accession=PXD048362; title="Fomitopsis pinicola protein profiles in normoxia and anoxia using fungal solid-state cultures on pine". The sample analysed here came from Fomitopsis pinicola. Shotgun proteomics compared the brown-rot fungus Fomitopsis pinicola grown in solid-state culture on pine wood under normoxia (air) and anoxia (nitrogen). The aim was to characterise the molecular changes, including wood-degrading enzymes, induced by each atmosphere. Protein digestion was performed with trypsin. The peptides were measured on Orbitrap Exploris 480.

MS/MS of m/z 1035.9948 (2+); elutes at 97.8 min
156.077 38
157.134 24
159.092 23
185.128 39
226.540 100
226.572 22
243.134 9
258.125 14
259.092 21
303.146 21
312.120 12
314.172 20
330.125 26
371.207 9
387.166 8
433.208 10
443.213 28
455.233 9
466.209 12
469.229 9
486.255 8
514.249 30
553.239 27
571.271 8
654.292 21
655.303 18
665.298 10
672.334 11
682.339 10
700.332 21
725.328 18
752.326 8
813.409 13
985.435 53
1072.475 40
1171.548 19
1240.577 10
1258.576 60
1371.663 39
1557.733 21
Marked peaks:
- y1, 156.077
- y2, 303.146
- y3, 466.209
- y4, 553.239
- y5, 654.292
- y6, 725.328
- y8, 985.435
- y9, 1072.475
- y10, 1171.548
- y11, 1258.576
- y12, 1371.663
- y13, 1557.733
- b2, 185.128
- b3, 314.172
- b4, 443.213
- b5, 514.249
- b6, 700.332
- b7, 813.409
- y11-H2O, 1240.577
- a2, 157.134
- a5, 486.255
- a6, 672.334
- LE internal, 243.134
- AW internal, 258.125
- EE internal, 259.092
- AWL internal, 371.207
- EAW internal, 387.166
- PYAT internal, 433.208
- immonium W, 159.092
Putative peptide: ALEEAWLSVSPYATSYFH
ID confidence: firm, 99%
Competing matches: n/a
Elemental formula: C98H135N21O29
Calculated mass: 2069.9735 Da
Precursor error: +0.8 ppm
Backbone bonds with an ion: 15 of 17
Protein match: NADP-dependent oxidoreductase domain-containing protein (FOMPIDRAFT_1124669, S8FCD8)
Protein positions: 323-340
Residues whose order the peaks leave open: A1-L2, P11-Y12